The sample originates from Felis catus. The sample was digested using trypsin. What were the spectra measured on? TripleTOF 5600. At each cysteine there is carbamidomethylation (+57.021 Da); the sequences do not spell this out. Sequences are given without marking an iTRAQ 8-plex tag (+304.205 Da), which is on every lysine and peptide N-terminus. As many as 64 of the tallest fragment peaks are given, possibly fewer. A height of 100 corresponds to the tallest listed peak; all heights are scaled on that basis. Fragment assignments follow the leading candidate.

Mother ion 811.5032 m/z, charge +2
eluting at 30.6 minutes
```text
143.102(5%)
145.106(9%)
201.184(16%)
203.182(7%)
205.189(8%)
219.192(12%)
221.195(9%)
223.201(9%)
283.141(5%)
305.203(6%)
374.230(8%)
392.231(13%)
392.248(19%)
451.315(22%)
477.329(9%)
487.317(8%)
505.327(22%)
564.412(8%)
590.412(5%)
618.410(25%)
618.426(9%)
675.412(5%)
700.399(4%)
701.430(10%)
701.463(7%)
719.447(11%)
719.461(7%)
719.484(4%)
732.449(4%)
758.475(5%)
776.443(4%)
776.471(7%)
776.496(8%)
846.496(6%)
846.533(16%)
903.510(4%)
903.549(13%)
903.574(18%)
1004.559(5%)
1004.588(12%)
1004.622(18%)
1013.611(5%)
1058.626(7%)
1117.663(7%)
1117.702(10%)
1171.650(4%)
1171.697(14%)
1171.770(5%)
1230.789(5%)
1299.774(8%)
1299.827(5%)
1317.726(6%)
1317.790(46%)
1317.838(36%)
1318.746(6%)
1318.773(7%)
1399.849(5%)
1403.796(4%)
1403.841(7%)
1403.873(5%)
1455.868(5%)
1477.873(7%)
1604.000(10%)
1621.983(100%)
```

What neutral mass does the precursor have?
The expression (m/z − 1.00728) × 2 evaluates to 1620.992 Da.

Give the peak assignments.
451.315 is y1 +K; 564.412 is y2 +L; 846.533 is y5 +PGQ; 903.549 is y6 +G; 1004.588 is y7 +T; 1117.702 is y8 +L; 1230.789 is y9 +L; 392.248 is b1 +S; 505.327 is b2 +L; 618.410 is b3 +L; 719.461 is b4 +T; 776.471 is b5 +G; 1058.626 is b8 +PGQ; 1171.697 is b9 +L; 732.449 is y4-17; 487.317 is b2-18; 701.463 is b4-18; 758.475 is b5-18; 477.329 is a2; 590.412 is a3; 283.141 is int(PGQ)

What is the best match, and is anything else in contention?
SLLTGPGQLK
P(correct): 0.99

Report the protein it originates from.
Phosphoglucomutase 5 (PGM5, A0ABI7ZEQ0), residues 215 to 224.

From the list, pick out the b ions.
b1, b2, b3, b4, b5, b8 and b9.

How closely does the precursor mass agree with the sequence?
Using the theoretical m/z of 811.5085, one obtains an error of -6.5 ppm.

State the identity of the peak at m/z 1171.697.
At m/z 1171.697 the ion is b9, which denotes the first 9 residues (SLLTGPGQL), charge 1+.